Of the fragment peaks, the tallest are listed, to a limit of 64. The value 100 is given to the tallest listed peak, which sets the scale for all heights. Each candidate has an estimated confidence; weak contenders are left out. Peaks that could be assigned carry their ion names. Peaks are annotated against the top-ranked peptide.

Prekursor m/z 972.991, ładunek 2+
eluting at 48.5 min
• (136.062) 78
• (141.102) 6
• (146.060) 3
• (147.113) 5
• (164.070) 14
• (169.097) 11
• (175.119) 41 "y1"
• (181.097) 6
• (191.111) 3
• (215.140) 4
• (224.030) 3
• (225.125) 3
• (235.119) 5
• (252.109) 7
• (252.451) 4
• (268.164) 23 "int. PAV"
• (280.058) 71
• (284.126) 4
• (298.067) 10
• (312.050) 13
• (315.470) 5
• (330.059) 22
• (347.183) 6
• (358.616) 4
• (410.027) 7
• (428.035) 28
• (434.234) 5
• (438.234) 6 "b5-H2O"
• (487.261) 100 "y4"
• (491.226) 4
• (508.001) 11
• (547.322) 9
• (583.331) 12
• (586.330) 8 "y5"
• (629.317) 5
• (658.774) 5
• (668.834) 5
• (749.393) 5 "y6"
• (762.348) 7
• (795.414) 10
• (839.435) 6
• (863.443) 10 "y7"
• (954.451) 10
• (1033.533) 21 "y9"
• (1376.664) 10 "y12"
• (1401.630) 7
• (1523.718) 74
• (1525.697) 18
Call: STPAVINNDGLNYVPTNR (probable)
Molecular formula: C83H133N25O29
Matched intensity: 31%
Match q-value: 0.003
Neutral mass: 1943.967 Da
Residues the ladder does not order: S1-I6, N7-D9, G10-L11, P15-N17

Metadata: The digesting enzyme was trypsin.